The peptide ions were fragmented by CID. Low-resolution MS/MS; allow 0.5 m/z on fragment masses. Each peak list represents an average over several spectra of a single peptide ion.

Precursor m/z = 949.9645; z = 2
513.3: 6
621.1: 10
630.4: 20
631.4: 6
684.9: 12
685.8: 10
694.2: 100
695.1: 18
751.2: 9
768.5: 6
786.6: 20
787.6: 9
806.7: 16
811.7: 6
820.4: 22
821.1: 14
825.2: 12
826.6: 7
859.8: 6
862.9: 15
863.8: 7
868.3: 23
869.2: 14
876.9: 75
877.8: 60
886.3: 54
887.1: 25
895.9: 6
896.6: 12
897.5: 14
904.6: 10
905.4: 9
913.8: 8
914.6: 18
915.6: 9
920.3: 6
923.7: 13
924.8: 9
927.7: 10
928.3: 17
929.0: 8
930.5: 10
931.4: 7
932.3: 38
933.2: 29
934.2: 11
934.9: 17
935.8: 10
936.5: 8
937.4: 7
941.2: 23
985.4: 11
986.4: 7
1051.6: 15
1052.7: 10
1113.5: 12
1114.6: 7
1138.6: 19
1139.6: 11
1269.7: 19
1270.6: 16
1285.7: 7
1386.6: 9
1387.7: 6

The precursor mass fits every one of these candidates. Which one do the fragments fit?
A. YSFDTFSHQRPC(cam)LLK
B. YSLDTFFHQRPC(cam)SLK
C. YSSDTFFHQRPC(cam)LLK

A.

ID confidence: 0.99
Ion assignments: 513.3 = b4, 630.4 = y5, 631.4 = y5 iso1, 694.2 = y11++, 768.5 = y6-H2O, 786.6 = y6, 787.6 = y6 iso1, 820.4 = a7 or b13++, 825.2 = y13++, 876.9 = b14++, 897.5 = y7-NH3, 914.6 = y7, 915.6 = y7 iso1, 941.2 = parent-H2O++, 985.4 = b8, 986.4 = b8 iso1, 1051.6 = y8, 1052.7 = y8 iso1, 1113.5 = b9, 1114.6 = b9 iso1, 1138.6 = y9, 1139.6 = y9 iso1, 1269.7 = b10, 1270.6 = b10 iso1, 1285.7 = y10